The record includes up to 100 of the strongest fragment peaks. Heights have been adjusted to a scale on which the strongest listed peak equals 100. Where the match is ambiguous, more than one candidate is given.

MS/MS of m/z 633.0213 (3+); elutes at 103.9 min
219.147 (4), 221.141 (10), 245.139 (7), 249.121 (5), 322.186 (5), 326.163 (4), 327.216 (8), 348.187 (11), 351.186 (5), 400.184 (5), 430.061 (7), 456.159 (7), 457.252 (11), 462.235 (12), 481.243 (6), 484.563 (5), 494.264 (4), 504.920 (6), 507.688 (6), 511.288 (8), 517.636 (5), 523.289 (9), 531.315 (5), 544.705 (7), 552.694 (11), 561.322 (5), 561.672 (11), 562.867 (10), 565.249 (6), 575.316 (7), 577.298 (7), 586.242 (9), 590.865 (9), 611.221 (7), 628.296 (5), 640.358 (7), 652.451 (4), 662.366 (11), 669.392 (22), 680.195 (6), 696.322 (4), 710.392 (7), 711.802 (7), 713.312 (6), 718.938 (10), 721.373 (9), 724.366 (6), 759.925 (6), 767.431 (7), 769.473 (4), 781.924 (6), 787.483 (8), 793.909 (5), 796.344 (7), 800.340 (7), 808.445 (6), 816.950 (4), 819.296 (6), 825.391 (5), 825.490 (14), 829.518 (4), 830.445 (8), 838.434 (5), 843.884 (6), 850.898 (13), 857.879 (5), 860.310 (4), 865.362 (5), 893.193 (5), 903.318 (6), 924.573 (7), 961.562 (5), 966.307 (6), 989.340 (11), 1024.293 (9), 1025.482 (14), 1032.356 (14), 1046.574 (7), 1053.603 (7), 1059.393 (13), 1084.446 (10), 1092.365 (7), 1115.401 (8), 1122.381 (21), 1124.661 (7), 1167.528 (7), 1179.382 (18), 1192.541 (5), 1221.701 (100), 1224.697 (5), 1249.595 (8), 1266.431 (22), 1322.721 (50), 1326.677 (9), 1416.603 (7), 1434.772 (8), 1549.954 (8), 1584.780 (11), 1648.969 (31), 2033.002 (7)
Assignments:
* 249.121 = b2
* 348.187 = b3
* 457.252 = y4
* 462.235 = b4
* 575.316 = b5
* 669.392 = y6
* 825.490 = y8
* 924.573 = y9
* 1053.603 = y10
* 1124.661 = y11
* 1221.701 = y12
* 1322.721 = y13
* 1648.969 = y16
Leading candidate: TFVNITPAEVGVLVGKD(-h2o)R (confidence 85%)
Modifications: dehydration on D17
Monoisotopic mass: 1896.0469 Da
Precursor mass error: -2.5 ppm
Intensity explained: 30%
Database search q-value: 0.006
Protein's organism: Homo sapiens
Order not shown by the fragments: T1-F2, G11-V12, L13-V14, G15-R18

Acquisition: Sample source (organism): Homo sapiens. Peptides were generated by digestion with trypsin. Spectrometer: timsTOF Pro 2.